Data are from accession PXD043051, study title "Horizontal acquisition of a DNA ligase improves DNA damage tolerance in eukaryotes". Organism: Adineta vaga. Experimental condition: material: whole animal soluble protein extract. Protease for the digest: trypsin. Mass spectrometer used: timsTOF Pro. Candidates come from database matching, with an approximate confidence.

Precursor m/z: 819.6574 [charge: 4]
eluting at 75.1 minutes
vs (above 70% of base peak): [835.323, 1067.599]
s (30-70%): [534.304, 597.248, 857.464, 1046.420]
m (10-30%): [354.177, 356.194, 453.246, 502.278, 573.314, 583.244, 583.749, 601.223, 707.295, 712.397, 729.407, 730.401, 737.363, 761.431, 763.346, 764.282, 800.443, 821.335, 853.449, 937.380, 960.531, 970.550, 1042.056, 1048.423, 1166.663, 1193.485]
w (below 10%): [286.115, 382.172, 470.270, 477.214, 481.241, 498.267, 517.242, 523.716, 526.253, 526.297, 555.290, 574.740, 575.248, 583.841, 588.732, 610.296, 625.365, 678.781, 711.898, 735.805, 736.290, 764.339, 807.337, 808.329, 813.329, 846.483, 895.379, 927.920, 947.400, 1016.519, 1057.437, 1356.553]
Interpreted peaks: y4 = 502.278 | y5 = 573.314 | y7 = 729.407 | y8 = 800.443 | y9 = 857.464 | y10 = 970.550 | y11 = 1067.599 | y11(2+) = 534.304 | y12 = 1166.663 | y12(2+) = 583.841 | y15(2+) = 711.898 | y16(2+) = 761.431 | y18(2+) = 846.483 | y21(2+) = 960.531 | y22(2+) = 1042.056 | b6 = 601.223 | b7 = 764.282 | b8 = 835.323 | b10 = 1046.420 | b10(2+) = 523.716 | b11 = 1193.485 | b11(2+) = 597.248 | b12 = 1356.553 | b12(2+) = 678.781 | b13(2+) = 707.295 | b14(2+) = 735.805 | b16(2+) = 821.335 | b11-17(2+) = 588.732 | b19-17(2+) = 947.400 | a7 = 736.290 | internal-GGNG = 286.115 | internal-VGAQ = 356.194
ID: GGSMHMYAPNFYGGNGIVGAQVPLGAGVAFAHK [0.99]
Modified residues: none
Elemental formula: C148H219N41O40S2
Mass error: +6.1 ppm
Bond coverage: 20 of 32
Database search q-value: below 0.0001
Observed mass: 3274.600 Da